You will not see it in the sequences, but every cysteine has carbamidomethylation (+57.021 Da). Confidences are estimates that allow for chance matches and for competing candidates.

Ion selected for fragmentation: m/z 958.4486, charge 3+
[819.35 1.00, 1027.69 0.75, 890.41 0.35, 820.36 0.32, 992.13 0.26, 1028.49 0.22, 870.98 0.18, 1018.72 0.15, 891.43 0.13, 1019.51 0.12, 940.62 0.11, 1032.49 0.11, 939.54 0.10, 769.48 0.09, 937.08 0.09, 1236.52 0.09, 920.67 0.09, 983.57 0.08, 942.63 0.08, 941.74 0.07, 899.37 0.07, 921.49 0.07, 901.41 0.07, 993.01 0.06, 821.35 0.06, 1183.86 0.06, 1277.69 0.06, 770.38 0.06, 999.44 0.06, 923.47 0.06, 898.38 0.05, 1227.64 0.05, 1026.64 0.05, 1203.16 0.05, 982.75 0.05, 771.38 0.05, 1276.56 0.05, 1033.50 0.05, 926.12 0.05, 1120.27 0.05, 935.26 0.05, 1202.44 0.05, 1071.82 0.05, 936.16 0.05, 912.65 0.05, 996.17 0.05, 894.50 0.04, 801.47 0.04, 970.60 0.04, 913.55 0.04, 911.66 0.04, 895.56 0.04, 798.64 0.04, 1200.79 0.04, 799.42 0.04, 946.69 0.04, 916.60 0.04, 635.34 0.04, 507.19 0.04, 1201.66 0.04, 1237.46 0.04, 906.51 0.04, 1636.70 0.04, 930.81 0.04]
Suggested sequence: GN(deam)PTVEAEVHLEGGFVGM(ox)AAAPSGASTGSR
Probability: 50%
Also possible: GNPTVEAEVHLEGGFVGM(ox)AAAPSGASTGSR picked at isotope +1 (30%); something else (20%)
Deamidation and a 13C precursor both add about 1 Da.
Fragment annotation, assuming the first: y5 = 507.19 | y7 = 635.34 | y9 = 819.35 | y9 isotope = 820.36 | y10 = 890.41 | y10 isotope = 891.43 | b9 = 898.38 | y29 3+ = 939.54 | b20-H2O 2+ = 983.57 | b20 2+ = 992.13 | b21 2+ = 1027.69 | y12 = 1032.49 | y12 isotope = 1033.50 | b23 2+ = 1120.27 | y25 2+ = 1202.44 | b26 2+ = 1227.64 | y14 = 1236.52 | y14 isotope = 1237.46 | b12 = 1277.69

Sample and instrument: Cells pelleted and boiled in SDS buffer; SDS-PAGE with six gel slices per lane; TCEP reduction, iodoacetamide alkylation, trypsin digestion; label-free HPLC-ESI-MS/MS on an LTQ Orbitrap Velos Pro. Cleaved with trypsin. Mass spectrometer used: LTQ Orbitrap Velos. Fragment masses are of low resolution, good to about 0.5 m/z.